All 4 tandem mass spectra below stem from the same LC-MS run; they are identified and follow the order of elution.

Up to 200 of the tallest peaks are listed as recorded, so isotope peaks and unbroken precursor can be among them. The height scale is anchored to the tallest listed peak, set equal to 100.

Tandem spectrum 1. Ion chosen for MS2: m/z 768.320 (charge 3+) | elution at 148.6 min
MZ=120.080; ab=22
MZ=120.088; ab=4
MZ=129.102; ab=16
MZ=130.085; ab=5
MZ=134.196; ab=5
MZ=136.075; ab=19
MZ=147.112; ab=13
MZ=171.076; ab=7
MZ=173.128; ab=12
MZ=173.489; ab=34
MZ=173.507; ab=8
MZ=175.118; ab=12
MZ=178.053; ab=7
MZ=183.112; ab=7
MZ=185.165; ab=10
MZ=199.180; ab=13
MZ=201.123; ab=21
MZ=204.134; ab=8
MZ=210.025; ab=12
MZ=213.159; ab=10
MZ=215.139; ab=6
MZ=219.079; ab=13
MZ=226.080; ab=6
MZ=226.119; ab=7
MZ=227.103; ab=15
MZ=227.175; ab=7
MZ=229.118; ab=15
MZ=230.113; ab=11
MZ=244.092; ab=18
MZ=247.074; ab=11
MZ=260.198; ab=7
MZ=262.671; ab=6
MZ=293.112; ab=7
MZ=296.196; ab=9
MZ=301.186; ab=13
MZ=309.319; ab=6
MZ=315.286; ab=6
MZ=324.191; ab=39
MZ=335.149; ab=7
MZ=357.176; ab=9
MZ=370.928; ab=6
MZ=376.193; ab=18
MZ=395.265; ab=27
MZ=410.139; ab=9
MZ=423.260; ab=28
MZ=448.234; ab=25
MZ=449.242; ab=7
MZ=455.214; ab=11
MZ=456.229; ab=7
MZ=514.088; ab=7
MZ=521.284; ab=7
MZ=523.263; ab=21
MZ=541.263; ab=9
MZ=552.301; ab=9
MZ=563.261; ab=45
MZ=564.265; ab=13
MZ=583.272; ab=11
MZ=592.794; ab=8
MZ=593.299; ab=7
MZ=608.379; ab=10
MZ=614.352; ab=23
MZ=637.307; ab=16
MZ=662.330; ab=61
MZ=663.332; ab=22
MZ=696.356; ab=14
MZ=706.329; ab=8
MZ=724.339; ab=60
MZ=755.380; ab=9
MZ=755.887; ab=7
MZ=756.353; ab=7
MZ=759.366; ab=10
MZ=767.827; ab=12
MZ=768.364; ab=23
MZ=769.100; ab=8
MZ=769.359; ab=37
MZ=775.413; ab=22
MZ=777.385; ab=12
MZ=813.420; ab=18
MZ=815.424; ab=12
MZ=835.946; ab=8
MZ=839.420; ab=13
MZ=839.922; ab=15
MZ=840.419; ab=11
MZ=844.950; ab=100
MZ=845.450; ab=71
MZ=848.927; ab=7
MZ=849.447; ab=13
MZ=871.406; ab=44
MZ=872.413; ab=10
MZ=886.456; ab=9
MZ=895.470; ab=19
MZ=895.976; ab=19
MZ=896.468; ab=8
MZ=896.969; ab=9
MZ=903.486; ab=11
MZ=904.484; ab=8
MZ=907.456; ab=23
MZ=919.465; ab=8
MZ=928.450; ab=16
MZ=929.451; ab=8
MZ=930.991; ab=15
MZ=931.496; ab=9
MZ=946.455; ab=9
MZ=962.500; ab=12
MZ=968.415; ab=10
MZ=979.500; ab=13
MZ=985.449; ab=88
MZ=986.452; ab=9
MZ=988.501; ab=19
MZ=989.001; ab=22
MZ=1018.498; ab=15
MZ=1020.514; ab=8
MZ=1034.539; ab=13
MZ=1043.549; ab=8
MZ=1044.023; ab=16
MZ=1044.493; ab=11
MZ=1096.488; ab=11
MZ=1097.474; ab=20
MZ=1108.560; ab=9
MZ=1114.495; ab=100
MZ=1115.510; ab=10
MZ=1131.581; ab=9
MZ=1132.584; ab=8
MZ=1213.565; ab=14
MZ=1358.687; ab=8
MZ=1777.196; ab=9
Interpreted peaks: immonium Y = 136.075, y1 = 175.118, a2 = 219.079, b2 = 247.074, y2 = 335.149, b3 = 410.139, y3 = 448.234, y3+i = 449.242, y4 = 563.261, y4+i = 564.265, y5 = 662.330, y5+i = 663.332, y12²⁺ = 759.366, y6 = 775.413, y8 = 1018.498, y9 = 1131.581, y9+i = 1132.584
ID: DMYEC[Carbamidomethyl]SC[Carbamidomethyl]PELDQLVDIC[Carbamidomethyl]R
Confidence in the match: confident, 99%
Share of listed intensity explained: 15%
Bonds covered: 11 of 17

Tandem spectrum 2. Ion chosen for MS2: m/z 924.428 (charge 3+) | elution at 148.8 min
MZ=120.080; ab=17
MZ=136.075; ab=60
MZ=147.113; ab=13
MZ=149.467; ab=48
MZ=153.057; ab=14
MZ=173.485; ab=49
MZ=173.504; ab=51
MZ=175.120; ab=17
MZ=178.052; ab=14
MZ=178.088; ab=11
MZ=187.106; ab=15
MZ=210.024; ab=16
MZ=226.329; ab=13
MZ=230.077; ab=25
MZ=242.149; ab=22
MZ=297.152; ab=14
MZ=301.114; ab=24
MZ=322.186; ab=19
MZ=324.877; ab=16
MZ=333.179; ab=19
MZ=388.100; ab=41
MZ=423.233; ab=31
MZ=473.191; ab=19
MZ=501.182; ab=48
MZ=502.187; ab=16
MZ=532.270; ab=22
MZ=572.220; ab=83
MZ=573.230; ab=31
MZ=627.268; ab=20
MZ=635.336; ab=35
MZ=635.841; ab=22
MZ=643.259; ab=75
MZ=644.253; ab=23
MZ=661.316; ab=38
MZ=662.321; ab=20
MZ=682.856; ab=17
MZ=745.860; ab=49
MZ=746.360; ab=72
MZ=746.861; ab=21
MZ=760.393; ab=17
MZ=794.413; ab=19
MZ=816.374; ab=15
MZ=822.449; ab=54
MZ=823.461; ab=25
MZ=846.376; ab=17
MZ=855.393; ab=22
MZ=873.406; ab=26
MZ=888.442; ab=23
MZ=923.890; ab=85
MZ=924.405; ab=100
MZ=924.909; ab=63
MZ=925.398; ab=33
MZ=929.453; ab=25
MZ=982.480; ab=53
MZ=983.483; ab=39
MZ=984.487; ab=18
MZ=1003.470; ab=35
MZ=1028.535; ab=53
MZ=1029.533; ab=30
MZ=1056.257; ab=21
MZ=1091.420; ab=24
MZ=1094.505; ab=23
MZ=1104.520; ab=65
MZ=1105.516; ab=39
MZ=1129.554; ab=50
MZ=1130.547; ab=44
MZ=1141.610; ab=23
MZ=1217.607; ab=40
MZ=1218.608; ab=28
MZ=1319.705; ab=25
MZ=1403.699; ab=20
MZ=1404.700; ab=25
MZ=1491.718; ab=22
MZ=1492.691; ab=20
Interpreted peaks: immonium F = 120.080, immonium Y = 136.075, y1 = 175.120, b2 = 230.077, b3 = 301.114, y2 = 322.186, y3 = 423.233, int(TYFC[Carbamidomethyl]) = 572.220, y12²⁺ = 745.860, y12²⁺+i = 746.360, y12²⁺+2i = 746.861, y14-NH3²⁺ = 816.374, y7 = 822.449, b9-H2O = 855.393, b9 = 873.406, y8 = 982.480, y8+i = 983.483, y8+2i = 984.487, y9 = 1129.554, y9+i = 1130.547
ID: NDAESSGVLYSSAPTYFC[Carbamidomethyl]GQTLTFR
Confidence in the match: probable, 90%
Share of listed intensity explained: 31%
Bonds covered: 10 of 24

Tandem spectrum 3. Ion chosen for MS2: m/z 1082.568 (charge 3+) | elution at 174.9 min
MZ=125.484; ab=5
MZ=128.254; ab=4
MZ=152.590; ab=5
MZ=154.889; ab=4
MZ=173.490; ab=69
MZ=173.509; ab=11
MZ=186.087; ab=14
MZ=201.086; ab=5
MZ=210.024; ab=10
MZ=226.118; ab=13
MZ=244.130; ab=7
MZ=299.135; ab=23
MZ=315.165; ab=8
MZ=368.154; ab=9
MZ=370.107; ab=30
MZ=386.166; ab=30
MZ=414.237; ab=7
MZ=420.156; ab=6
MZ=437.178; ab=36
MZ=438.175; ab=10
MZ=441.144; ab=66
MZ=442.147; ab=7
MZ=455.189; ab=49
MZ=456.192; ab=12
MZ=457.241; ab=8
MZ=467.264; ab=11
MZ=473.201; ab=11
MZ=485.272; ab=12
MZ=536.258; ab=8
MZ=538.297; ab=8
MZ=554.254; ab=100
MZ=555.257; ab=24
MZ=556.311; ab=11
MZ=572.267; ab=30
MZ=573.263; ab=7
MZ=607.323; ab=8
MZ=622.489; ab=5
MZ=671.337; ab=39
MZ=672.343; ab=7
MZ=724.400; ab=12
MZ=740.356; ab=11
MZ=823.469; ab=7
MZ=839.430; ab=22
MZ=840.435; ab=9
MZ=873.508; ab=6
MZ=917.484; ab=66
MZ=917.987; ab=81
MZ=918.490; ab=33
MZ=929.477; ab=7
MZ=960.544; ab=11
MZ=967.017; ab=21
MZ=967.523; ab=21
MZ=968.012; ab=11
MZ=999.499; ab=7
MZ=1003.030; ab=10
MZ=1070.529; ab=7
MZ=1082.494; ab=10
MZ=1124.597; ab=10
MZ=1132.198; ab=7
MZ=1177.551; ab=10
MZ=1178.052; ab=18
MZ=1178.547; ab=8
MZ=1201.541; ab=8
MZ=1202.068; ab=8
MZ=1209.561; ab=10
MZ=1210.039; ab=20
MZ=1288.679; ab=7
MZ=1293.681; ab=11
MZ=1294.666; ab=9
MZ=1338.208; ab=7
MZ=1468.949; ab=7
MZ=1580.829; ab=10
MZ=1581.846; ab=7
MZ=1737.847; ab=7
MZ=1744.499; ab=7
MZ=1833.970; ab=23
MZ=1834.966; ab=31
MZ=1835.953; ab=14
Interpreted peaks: int(AN) = 186.087, int(AAT-H2O) = 226.118, int(AAT) = 244.130, b3 = 299.135, int(AAAT) = 315.165, b4-H2O = 368.154, b4 = 386.166, b5-H2O = 455.189, b5-H2O+i = 456.192, b5 = 473.201, b6-H2O = 554.254, b6-H2O+i = 555.257, b6 = 572.267, b7 = 671.337, b7+i = 672.343, b8-H2O = 740.356, b9-H2O = 839.430, b9-H2O+i = 840.435, y7 = 873.508, y17²⁺ = 917.484, y17²⁺+i = 917.987, y17²⁺+2i = 918.490, y8 = 960.544, y18²⁺ = 967.017, y18²⁺+i = 967.523, b11 = 999.499, b12 = 1070.529, y11 = 1293.681, y14 = 1580.829, y17 = 1833.970, y17+i = 1834.966
ID: [Acetyl]-AANSSVVSVAAAATAVPGVSTVADFSDLQEIKK
Confidence in the match: probable, 90%
Share of listed intensity explained: 57%
Bonds covered: 13 of 32

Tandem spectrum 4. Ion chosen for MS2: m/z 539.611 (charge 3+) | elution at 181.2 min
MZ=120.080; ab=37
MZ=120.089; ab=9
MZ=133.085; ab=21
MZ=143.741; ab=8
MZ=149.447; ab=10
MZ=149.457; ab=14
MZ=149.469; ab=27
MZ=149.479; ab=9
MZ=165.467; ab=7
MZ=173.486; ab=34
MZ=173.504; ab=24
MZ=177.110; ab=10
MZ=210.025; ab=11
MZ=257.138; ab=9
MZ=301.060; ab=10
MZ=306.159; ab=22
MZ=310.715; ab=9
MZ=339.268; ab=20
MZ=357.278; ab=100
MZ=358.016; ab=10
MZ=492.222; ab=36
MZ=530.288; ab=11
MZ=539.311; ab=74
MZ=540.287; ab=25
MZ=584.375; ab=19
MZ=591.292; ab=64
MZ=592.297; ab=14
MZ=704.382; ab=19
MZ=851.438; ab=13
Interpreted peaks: immonium F = 120.080, y2 = 306.159, y4 = 492.222, y5 = 591.292, y5+i = 592.297, y6 = 704.382, y7 = 851.438
ID: MSTYLVAFIVGEMR
Confidence in the match: probable, 90%
Share of listed intensity explained: 30%
Bonds covered: 5 of 13

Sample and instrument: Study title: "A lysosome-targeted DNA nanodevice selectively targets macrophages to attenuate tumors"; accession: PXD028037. The sample comes from Mus musculus. The study asks why tumor-associated macrophages cross-present antigens poorly, linking this to hyperactive lysosomal cysteine protease activity, and tests a lysosome-targeted DNA nanodevice (E64-DNA) that inhibits these proteases in mouse tumor models. Proteomics compared whole-cell lysates of M1 and M2 bone marrow-derived macrophages and sorted M1-like and M2-like tumor-associated macrophages. Proteins were subjected to digestion with trypsin. Fragmentation: HCD; instrument: Orbitrap Fusion Lumos.